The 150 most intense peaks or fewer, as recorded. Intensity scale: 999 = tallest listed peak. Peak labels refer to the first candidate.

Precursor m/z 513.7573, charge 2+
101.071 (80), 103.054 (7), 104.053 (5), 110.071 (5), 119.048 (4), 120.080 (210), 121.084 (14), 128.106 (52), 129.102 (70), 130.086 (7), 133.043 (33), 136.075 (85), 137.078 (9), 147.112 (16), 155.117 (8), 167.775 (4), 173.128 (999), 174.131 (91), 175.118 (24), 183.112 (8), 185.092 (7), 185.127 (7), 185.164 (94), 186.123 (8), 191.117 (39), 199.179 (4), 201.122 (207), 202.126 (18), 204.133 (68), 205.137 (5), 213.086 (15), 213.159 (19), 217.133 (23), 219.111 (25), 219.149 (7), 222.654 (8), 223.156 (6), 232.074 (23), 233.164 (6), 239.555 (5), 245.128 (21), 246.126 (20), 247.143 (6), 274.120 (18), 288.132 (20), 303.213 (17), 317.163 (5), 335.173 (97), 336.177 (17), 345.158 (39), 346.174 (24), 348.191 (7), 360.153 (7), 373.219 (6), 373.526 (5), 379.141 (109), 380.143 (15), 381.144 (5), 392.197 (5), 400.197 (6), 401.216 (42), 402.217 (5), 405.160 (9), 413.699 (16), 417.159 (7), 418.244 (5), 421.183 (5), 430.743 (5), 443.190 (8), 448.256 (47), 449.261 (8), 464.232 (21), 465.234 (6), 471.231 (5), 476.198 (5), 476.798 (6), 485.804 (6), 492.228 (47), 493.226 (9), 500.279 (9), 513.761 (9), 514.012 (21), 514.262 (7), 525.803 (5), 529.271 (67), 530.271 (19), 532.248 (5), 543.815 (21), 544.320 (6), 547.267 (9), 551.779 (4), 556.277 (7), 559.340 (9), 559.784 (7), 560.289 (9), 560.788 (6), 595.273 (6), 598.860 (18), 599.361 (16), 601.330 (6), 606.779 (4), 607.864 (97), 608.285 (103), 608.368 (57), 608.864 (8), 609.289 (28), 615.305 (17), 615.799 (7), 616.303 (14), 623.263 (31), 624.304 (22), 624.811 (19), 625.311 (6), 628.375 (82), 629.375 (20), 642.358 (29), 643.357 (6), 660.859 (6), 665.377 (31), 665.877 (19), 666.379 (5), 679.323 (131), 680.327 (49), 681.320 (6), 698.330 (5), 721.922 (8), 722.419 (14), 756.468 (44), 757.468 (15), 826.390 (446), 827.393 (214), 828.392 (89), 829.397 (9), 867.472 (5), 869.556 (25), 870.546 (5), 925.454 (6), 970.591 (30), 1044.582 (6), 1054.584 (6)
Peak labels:
| m/z | ion |
|---|---|
| 173.128 | a2+ |
| 826.390 | y7+ |
| 827.393 | y7+ 13C |
| 120.080 | immonium F |
| 201.122 | b2+ |
| 679.323 | y6+ |
| 379.141 | internal FAC(cam) |
| 608.285 | y5+ |
| 335.173 | y3+ |
| 174.131 | a2+ 13C |
| 828.392 | y7+ 13C2 |
| 129.102 | y1-H2O+ |
| 204.133 | y2+ |
| 680.327 | y6+ 13C |
| 492.228 | internal FAC(cam)L |
| 448.256 | y4+ |
| 401.216 | b4-H2O+ |
| 191.117 | internal FA-CO |
| 345.158 | internal AC(cam)L |
| 133.043 | immonium C(cam) |
| 609.289 | y5+ 13C |
| 219.111 | internal FA |
| 232.074 | internal AC(cam) |
| 246.126 | internal C(cam)L-CO |
| 202.126 | b2+ 13C |
| 274.120 | internal C(cam)L |
| 336.177 | y3+ 13C |
| 413.699 | y7++ |
| 147.112 | y1+ |
| 380.143 | internal FAC(cam) 13C |
| 121.084 | immonium F 13C |
| 493.226 | internal FAC(cam)L 13C |
| 405.160 | internal C(cam)LM |
| 829.397 | y7+ 13C3 |
| 186.123 | y2-H2O+ |
| 449.261 | y4+ 13C |
| 183.112 | b2-H2O+ |
| 219.149 | internal VF-CO |
| 348.191 | b3+ |
| 130.086 | y1-NH3+ |
| 247.143 | internal VF |
| 925.454 | y8+ |
| 205.137 | y2+ 13C |
| 476.198 | internal AC(cam)LM |
| 402.217 | b4-H2O+ 13C |
| 317.163 | y3-H2O+ |
| 104.053 | immonium M |
| 381.144 | internal FAC(cam) 13C2 |
Suggested sequence: TVFAC(cam)LMGK
Est. probability: 99%
Modified residues: carbamidomethylation on C5 | Molecular formula: C45H75N11O12S2 | Calculated mass: 1025.5038 Da | Backbone bonds with an ion: 8 of 8 | Observed mass: 1025.500 Da

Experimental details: The sample material stems from Homo sapiens. Sample details: extract: whole proteome; method: triplex SILAC (light/medium/heavy), basic reversed-phase fractionation, Q Exactive; silac mix: light lenalidomide 1 uM, medium lenalidomide 10 uM, heavy DMSO; fraction: 22. MS2 fragmentation method: HCD.